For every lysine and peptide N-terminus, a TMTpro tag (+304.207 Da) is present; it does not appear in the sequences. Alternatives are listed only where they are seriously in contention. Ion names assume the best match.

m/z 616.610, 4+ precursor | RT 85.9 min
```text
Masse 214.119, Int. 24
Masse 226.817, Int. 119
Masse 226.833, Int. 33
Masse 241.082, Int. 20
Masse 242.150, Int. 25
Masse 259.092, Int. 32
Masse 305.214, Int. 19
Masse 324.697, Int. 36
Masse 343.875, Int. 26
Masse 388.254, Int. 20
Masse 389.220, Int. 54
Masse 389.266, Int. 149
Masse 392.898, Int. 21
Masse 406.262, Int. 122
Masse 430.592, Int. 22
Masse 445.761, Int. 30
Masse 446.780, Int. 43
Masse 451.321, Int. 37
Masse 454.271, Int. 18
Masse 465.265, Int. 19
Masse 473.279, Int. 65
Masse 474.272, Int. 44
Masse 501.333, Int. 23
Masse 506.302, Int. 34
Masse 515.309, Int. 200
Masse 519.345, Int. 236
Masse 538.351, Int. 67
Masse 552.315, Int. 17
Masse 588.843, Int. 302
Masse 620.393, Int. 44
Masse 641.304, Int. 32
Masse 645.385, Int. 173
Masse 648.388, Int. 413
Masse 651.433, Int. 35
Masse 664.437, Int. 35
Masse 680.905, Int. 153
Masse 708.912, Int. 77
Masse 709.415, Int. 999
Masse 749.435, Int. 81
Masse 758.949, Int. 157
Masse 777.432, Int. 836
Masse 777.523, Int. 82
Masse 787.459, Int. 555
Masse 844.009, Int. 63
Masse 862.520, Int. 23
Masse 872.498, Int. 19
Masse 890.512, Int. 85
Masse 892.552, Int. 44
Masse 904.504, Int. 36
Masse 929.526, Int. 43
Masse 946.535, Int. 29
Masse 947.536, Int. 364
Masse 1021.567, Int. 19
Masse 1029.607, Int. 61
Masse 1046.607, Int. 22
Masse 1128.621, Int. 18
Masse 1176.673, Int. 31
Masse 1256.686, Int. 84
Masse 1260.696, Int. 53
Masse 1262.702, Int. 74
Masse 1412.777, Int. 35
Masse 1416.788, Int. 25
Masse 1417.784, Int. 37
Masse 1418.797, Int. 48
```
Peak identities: internal-GVG at 214.119 | internal-EE-H2O at 241.082 | internal-GAL at 242.150 | internal-EE at 259.092 | tag ion at 305.214 | y6 3+ at 343.875 | internal-GALF at 389.220 | y4 2+ at 389.266 | y7 3+ at 392.898 | b1 at 406.262 | y8 3+ at 430.592 | y5 2+ at 446.780 | y9 3+ at 454.271 | y10 3+ at 473.279 | b2-H2O at 501.333 | y11 3+ at 506.302 | y6 2+ at 515.309 | b2 at 519.345 | y7 2+ at 588.843 | a3 at 620.393 | y8 2+ at 645.385 | b3 at 648.388 | y3 at 664.437 | y9 2+ at 680.905 | y10 2+ at 709.415 | a4 at 749.435 | y11 2+ at 758.949 | b4 at 777.432 | y4 at 777.523 | y12 2+ at 787.459 | y13 2+ at 844.009 | a5 at 862.520 | b5-H2O at 872.498 | b5 at 890.512 | y5 at 892.552 | b6-H2O at 929.526 | b6 at 947.536 | y6 at 1029.607 | b7 at 1046.607 | y7 at 1176.673
Ranking:
1. TLEELGVGALFHDIGKR (confidence 0.99)
Modifications: only the fixed ones; Calculated monoisotopic mass: 2462.4142 Da; Share of listed intensity explained: 85%; Backbone bonds with an ion: 14 of 16; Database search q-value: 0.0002; Protein: HD-GYP hydrolase domain containing protein (Bd2325, Q6MKR0); Protein's organism: Bdellovibrio bacteriovorus; Observed mass: 2462.411 Da

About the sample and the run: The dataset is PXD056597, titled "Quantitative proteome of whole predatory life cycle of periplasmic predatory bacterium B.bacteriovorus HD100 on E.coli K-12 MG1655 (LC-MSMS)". Species: Bdellovibrio bacteriovorus HD100. Recorded for this sample: strain: HD100 and K-12 MG1655; material: cell pellet; genotype: wild type; medium: Ca/HEPES buffer. The proteins underwent trypsin digestion. The instrument used was Orbitrap Fusion Lumos.